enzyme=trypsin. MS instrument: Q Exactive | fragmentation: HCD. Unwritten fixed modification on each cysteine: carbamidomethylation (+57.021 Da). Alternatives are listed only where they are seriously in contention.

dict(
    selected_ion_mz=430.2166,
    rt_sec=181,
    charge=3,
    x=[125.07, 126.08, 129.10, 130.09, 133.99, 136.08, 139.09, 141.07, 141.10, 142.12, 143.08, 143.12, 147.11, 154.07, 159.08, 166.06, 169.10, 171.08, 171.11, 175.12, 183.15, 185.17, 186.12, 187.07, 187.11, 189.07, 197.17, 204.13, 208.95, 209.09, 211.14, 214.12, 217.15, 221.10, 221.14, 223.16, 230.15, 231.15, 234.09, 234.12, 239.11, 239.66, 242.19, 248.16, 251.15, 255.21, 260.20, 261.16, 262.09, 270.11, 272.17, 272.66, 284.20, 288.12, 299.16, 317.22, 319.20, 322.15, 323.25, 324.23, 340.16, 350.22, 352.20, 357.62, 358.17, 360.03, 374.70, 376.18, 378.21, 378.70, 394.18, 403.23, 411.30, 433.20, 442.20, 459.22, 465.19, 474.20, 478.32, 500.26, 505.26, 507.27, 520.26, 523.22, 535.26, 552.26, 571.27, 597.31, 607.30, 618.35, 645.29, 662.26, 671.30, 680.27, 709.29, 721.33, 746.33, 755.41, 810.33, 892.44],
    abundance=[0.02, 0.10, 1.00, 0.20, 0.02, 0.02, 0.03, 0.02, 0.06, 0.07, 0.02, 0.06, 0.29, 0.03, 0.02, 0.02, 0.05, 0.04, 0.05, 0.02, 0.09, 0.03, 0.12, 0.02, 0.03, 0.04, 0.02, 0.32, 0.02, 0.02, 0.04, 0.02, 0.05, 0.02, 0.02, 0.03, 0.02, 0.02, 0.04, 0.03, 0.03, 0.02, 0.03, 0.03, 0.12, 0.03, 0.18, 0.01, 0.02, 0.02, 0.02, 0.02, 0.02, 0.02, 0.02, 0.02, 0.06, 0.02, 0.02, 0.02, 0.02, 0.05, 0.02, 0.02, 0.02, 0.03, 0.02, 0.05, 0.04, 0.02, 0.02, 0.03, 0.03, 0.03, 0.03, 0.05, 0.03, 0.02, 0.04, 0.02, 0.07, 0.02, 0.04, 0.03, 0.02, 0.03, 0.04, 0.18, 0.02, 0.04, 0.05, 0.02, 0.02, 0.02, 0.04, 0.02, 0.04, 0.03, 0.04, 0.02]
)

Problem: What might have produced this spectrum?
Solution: GKGGSM(ox)HIADATK
Estimated probability: 0.90
Could also be: none in contention

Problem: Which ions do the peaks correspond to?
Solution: 129.10 y1-H2O, 147.11 y1, 130.09 y1-NH3, 186.12 b2, 505.26 y5, 319.20 y3, 169.10 b2-NH3, 618.35 y6, 520.26 y11-CH4SO(2+), 248.16 y2, 552.26 y11(2+), 755.41 y7, 230.15 y2-H2O, 607.30 b7-CH4SO, 671.30 b7
Probably co-isolated: KVLHTGEM(ox)GDGK (3+, m/z 429.88): 204.13 y2, 376.18 y4, 478.32 b4, 523.22 y5, 709.29 y7, 810.33 y8